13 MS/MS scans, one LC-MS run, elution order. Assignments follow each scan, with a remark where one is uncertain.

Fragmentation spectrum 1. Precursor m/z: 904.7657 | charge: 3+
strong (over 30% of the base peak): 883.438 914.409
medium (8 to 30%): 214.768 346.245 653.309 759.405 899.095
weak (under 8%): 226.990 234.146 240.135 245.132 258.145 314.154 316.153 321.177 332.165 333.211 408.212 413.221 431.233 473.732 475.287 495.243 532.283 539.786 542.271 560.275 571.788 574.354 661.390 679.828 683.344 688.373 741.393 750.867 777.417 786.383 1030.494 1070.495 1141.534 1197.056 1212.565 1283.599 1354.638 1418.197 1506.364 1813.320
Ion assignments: y2 (234.146), b5-NH3²⁺ (314.154), VSE internal (316.153), y3 (321.177), y4 (408.212), b8²⁺ (473.732), y5 (495.243), b10²⁺ (571.788), y7 (653.309), b12²⁺ (679.828), b14²⁺ (750.867), b15²⁺ (786.383), precursor-CH4SO³⁺ (883.438), precursor-NH3³⁺ (899.095), b18-NH3²⁺ (914.409), b20²⁺ (1030.494), y11 (1070.495), y12 (1141.534), y13 (1212.565), y14 (1283.599), y15 (1354.638)
Assignment: RM[Oxidation]RPSSNTPVSEAAAASDSKGTSSSSK
Estimated confidence: strong, 90%

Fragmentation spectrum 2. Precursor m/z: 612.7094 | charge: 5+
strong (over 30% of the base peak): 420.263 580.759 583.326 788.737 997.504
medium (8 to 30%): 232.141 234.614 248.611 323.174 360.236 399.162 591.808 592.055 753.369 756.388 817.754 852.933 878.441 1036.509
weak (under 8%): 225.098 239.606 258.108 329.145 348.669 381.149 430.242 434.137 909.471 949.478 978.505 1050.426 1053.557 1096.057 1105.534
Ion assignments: b2 (225.098), b5-H2O²⁺ (239.606), b5²⁺ (248.611), b7²⁺ (348.669), b4-H2O (381.149), b4 (399.162), y13²⁺ (753.369), y21³⁺ (756.388), y22³⁺ (788.737), y23³⁺ (817.754), y15²⁺ (852.933), y16²⁺ (909.471), b21-H2O²⁺ (997.504), b12 (1105.534)
Assignment: HSSSPLSPGGPTHLAKPTATSSSERERER
Estimated confidence: strong, 90%

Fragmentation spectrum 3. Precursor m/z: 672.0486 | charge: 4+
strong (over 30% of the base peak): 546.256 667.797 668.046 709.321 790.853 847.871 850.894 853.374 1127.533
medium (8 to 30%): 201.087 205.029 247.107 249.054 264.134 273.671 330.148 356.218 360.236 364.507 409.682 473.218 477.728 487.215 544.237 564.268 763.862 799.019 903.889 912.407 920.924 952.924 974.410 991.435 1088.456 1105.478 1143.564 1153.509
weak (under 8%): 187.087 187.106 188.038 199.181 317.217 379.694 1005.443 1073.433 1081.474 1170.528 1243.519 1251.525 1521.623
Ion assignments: a2 (264.134), b5-H2O²⁺ (330.148), y8³⁺ (364.507), y10³⁺ (473.218), y7²⁺ (477.728), b7-H2O²⁺ (487.215), y8²⁺ (546.256), precursor-NH3⁴⁺ (667.797), precursor-NH3⁴⁺ M+1 (668.046), y10²⁺ (709.321), y11²⁺ (790.853), y12²⁺ (847.871), b7-NH3 (974.410), b7 (991.435), b8-NH3 (1088.456), b8 (1105.478), b9-NH3 (1251.525)
Assignment: QYNRDWQNYYYHHQQDRDR
Estimated confidence: strong, 90%

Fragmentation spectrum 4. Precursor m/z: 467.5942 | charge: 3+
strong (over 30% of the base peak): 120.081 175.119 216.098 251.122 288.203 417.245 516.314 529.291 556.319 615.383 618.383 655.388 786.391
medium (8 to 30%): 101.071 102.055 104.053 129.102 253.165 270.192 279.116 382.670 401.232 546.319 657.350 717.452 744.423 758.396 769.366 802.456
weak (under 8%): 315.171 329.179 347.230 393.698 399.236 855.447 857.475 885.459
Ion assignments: Q immonium (101.071), E immonium (102.055), M immonium (104.053), y1 (175.119), b2-NH3 (253.165), b2 (270.192), y2 (288.203), b5²⁺ (329.179), b6²⁺ (393.698), y3-H2O (399.236), b3 (401.232), y3 (417.245), y4 (516.314), b4 (529.291), y5 (615.383), b5 (657.350), y6 (744.423), a6 (758.396), b6-NH3 (769.366), b6 (786.391), b7 (885.459)
Assignment: LRMQQEVVELR
Estimated confidence: very strong, 99%
Likely co-fragmented peptide: SGAVASLLSK, charge 2, m/z 466.77; its peaks: b3 (216.098), y3 (347.230), y6 (618.383), y7 (717.452)

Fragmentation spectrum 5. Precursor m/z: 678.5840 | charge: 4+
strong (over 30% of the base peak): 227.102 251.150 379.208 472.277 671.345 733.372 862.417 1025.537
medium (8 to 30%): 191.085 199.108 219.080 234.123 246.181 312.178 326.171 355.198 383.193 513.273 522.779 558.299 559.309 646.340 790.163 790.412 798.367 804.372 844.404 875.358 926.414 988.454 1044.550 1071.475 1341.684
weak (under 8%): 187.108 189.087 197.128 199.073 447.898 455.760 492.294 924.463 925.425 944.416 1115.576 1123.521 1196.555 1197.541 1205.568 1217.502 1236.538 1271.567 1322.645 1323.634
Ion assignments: y2-NH3 (187.108), b2-NH3 (199.108), y13³⁺ (447.898), y10²⁺ (522.779), y11²⁺ (558.299), y13²⁺ (671.345), b8 (875.358), b9 (988.454), y10 (1044.550), y11 (1115.576), b11-H2O (1196.555), b11-NH3 (1197.541), b12 (1271.567), y13 (1341.684)
Assignment: KSDQEGTELPEGVPEAPGIDKAQMGK
Estimated confidence: weak, 60%
Other possibilities: something else [weak, 40%]

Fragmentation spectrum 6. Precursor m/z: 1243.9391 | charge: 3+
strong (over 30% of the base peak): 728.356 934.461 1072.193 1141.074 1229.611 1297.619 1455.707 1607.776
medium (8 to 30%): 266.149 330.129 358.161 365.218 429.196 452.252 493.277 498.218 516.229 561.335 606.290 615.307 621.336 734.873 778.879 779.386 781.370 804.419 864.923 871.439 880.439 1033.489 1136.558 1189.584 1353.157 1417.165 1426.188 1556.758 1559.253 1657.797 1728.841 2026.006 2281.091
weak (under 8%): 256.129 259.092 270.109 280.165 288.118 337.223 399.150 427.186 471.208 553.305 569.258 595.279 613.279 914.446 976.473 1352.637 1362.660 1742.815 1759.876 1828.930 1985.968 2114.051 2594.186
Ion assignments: ASP internal (256.129), EE internal (259.092), PPA internal (266.149), EAS-H2O internal (270.109), EAS internal (288.118), EEA internal (330.129), b3 (358.161), PPAV internal (365.218), b4 (429.196), PPAVQ internal (493.277), b5-H2O (498.218), b5 (516.229), y5 (561.335), PTDPAS internal (569.258), b6-H2O (595.279), b6 (613.279), y13²⁺ (615.307), PPAVQQ internal (621.336), y15²⁺ (728.356), y16²⁺ (778.879), y16²⁺ M+1 (779.386), b8 (781.370), y8 (804.419), y18²⁺ (864.923), b9 (880.439), y19²⁺ (914.446), y10 (976.473), y11 (1033.489), b11 (1136.558), y24²⁺ (1141.074), y25-H2O²⁺ (1189.584), y13 (1229.611), y27²⁺ (1297.619), y28-H2O²⁺ (1352.637), y28-NH3²⁺ (1353.157), y29-NH3²⁺ (1417.165), y15 (1455.707), y16 (1556.758), y32²⁺ (1559.253), y33²⁺ (1607.776), y17 (1657.797), y18 (1728.841), y36-NH3²⁺ (1742.815), y21 (2026.006)
Assignment: VEEASPPAVQQPTDPASPTVATTPEPVGGDAGDKNATK
Estimated confidence: very strong, 99%

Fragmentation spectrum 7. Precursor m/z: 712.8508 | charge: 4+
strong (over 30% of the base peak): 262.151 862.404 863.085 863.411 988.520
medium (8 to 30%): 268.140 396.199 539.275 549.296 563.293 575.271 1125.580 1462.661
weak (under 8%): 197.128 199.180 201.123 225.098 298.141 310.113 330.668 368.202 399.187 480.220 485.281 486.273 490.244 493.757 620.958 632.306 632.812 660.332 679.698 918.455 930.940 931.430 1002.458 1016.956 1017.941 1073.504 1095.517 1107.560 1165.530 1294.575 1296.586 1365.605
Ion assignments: y2 (262.151), b2 (268.140), PAE internal (298.141), GDH internal (310.113), y6²⁺ (330.668), a3 (368.202), b3 (396.199), PSVD internal (399.187), y10²⁺ (539.275), b10²⁺ (563.293), y16³⁺ (575.271), y17³⁺ (620.958), y12²⁺ (632.306), y12²⁺ M+1 (632.812), y6 (660.332), y16²⁺ (862.404), b24³⁺ (863.085), y17²⁺ (930.940), b9 (988.520), y19²⁺ (1016.956), y20²⁺ (1073.504), b10-H2O (1107.560), b10 (1125.580)
Assignment: [Gln->pyro-Glu]-QRQPPLLGDHPAEYGEGRGFPSVDSR
Estimated confidence: strong, 90%

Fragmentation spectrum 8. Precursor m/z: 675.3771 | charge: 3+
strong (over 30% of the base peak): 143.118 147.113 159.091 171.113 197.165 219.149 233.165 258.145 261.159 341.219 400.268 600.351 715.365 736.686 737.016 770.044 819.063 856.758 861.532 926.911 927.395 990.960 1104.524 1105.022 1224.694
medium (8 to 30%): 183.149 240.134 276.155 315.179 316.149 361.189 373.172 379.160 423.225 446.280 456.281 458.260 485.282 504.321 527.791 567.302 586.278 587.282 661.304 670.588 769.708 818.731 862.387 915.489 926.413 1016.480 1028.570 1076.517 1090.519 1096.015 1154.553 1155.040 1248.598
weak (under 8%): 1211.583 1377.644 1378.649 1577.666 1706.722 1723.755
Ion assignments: a2 (143.118), y1 (147.113), W immonium (159.091), b2 (171.113), b3-H2O (240.134), b3 (258.145), SDI internal (316.149), b4 (373.172), y3 (400.268), y5 (600.351), y8 (915.489), y9 (1028.570), y11 (1224.694)
Assignment: VASDIWKPVLSIDAEPRK
Estimated confidence: very strong, 99%

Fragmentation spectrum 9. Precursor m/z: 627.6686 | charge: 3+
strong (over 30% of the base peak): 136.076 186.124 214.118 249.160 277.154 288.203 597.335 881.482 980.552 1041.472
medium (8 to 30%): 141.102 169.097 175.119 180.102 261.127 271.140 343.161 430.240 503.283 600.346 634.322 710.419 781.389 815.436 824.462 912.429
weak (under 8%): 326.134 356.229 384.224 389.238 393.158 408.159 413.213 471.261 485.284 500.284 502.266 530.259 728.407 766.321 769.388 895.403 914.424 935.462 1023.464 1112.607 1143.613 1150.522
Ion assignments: y1 (175.119), b2 (261.127), y4-NH3 (413.213), y4 (430.240), b4 (471.261), y6 (600.346), y7 (728.407), b8 (769.388), y8 (815.436), b10-H2O (935.462), y11 (1112.607)
Assignment: IM[Oxidation]PLPSGGPSISQGLPASR
Estimated confidence: strong, 90%
Likely co-fragmented peptide: NVEMFMNIEK, charge 2, m/z 627.80; its peaks: b2 (214.118), b3 (343.161), y3 (389.238), y4 (503.283), y5 (634.322), y6 (781.389), y7 (912.429), y8 (1041.472)

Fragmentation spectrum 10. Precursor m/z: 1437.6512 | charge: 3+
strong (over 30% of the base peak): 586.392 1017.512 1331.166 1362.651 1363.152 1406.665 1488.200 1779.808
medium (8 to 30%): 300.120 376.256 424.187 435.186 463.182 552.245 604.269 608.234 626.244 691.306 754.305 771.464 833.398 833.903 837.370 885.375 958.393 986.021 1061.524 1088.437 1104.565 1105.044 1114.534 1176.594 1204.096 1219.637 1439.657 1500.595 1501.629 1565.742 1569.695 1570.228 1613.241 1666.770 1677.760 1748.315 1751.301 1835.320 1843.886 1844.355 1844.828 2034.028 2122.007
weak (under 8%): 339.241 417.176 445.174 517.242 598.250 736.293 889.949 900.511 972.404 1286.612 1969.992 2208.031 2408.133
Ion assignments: b3 (300.120), PLK internal (339.241), y3 (376.256), PYY internal (424.187), a4 (435.186), b4-H2O (445.174), b4 (463.182), PGYAQ internal (517.242), PYYQ internal (552.245), y5 (586.392), a5 (598.250), PGYAQS internal (604.269), b5-H2O (608.234), b5 (626.244), b6-H2O (736.293), b6 (754.305), y7 (771.464), y16²⁺ (833.398), y16²⁺ M+1 (833.903), y17²⁺ (889.949), y8 (900.511), b8 (958.393), y20²⁺ (1017.512), y10 (1104.565), y24²⁺ (1204.096), y27²⁺ (1362.651), y27²⁺ M+1 (1363.152), b12 (1500.595), y20 (2034.028)
Assignment: DSPYYQGFESYYSPGYAQSSPGTLTSSSQAGM[Oxidation]EGQPLKTK
Estimated confidence: strong, 90%

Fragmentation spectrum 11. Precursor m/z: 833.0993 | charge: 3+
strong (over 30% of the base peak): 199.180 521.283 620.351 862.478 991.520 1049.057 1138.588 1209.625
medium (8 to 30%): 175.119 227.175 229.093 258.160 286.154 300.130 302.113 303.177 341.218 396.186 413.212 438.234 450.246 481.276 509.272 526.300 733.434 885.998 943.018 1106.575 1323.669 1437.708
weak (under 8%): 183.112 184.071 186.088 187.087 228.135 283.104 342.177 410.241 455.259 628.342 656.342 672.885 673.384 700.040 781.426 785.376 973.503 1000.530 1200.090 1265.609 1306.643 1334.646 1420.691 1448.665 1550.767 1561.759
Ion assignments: y1 (175.119), a2 (258.160), b2 (286.154), y11²⁺ (672.885), y11²⁺ M+1 (673.384), y15²⁺ (885.998), y16²⁺ (943.018), y17-H2O²⁺ (991.520), y17²⁺ (1000.530), y18²⁺ (1049.057), y19²⁺ (1106.575), b13 (1550.767)
Assignment: VWDPDNPLTDRQIDQFLVVAR
Estimated confidence: strong, 90%
Likely co-fragmented peptide: LLNNAFEELVAFQR, charge 2, m/z 832.44; its peaks: b2 (227.175), y2 (303.177), b3 (341.218), y3 (450.246), b4 (455.259), y4 (521.283), b5 (526.300), y5 (620.351), y6 (733.434), y7 (862.478), y9 (1138.588), y10 (1209.625), y11 (1323.669), y12 (1437.708)

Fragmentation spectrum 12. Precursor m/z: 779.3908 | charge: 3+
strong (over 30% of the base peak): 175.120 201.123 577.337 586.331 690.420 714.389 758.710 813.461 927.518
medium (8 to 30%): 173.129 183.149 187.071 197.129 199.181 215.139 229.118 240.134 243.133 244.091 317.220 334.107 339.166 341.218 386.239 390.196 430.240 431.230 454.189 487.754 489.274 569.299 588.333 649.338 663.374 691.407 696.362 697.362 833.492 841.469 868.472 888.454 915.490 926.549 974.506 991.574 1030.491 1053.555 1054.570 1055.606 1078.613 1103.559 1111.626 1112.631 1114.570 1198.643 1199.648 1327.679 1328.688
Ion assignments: a2 (201.123), b2 (229.118), y3 (317.220), y5 (577.337), y6 (690.420), y9 (991.574), y10 (1078.613)
Assignment: LDIGSYESEYTSSTLLPYGIK
Estimated confidence: strong, 90%

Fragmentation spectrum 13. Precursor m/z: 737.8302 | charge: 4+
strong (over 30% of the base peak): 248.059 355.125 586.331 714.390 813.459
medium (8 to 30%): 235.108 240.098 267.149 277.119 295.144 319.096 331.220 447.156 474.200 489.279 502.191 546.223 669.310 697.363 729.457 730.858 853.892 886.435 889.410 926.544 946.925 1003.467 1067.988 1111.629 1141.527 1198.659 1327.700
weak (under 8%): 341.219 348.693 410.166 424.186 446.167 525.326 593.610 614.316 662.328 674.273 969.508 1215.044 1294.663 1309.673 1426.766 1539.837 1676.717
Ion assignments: b2-H2O (240.098), y2 (331.220), b3-H2O (355.125), FFE internal (424.186), b4-H2O (502.191), y11²⁺ (662.328), y17³⁺ (669.310), y12²⁺ (730.858), y14²⁺ (853.892), y15²⁺ (889.410), y16²⁺ (946.925), y17²⁺ (1003.467), y18²⁺ (1067.988), y19²⁺ (1141.527)
Assignment: EQDFFFELDAMDHLQSFIADCDRR
Estimated confidence: strong, 90%

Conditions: organism=Mus musculus. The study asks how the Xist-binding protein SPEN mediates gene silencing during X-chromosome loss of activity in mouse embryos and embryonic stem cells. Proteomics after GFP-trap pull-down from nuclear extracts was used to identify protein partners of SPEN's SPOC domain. Cleaved with trypsin. Instrument: Q Exactive HF-X, HCD.